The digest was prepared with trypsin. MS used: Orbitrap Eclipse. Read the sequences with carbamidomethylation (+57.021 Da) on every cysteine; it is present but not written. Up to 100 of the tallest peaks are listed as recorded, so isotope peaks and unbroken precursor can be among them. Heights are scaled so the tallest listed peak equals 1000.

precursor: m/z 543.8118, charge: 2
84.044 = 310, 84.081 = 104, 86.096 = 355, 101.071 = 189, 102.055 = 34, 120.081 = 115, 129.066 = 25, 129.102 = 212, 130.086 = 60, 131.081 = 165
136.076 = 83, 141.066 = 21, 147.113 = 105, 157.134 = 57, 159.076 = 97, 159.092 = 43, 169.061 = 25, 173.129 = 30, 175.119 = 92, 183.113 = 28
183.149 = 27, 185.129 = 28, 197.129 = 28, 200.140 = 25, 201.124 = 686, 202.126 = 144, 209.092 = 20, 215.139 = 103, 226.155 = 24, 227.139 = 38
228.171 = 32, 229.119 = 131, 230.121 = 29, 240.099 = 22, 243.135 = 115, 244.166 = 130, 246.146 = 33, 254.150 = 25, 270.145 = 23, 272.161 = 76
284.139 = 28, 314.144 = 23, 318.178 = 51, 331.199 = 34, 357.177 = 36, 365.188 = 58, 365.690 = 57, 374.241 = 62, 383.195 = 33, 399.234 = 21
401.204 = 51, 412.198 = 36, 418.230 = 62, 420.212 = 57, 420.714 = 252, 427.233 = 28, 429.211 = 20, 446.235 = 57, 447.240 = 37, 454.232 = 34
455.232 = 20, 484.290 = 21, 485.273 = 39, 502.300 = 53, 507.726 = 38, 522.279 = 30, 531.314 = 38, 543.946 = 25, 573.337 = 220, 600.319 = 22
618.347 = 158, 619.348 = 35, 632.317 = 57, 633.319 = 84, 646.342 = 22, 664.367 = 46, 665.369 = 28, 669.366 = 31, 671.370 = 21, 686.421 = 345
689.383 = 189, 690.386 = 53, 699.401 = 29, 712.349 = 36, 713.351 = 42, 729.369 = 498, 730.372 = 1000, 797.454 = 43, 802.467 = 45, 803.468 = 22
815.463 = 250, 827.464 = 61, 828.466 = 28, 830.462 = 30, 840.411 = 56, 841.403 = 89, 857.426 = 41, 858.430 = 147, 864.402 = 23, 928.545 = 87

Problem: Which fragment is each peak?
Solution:
147.11 y_1
374.24 y_3
502.30 y_4
573.34 y_5
686.42 y_6
815.46 y_7
928.55 y_8
159.08 b_2
272.16 b_3
401.20 b_4
129.10 y_1-H2O
130.09 y_1-NH3
484.29 y_4-H2O
485.27 y_4-NH3
797.45 y_7-H2O
399.23 y_7-H2O++
141.07 b_2-H2O
254.15 b_3-H2O
383.20 b_4-H2O
131.08 a_2
244.17 a_3
314.14 internal AQN
427.23 internal LAQN
84.04 imm. E-H2O
84.08 imm. K-NH3
86.10 imm. L/I
101.07 imm. Q
102.06 imm. E

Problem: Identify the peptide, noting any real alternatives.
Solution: SALELAQNIK
ID confidence: 99%

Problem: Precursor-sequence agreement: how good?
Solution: m/z (calc) = 543.8113; error = +0.9 ppm.

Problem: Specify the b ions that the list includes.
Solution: b2, b3 and b4.

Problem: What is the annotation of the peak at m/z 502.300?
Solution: The signal at m/z 502.300 corresponds to y_4, namely the last 4 residues (QNIK), charge 1+.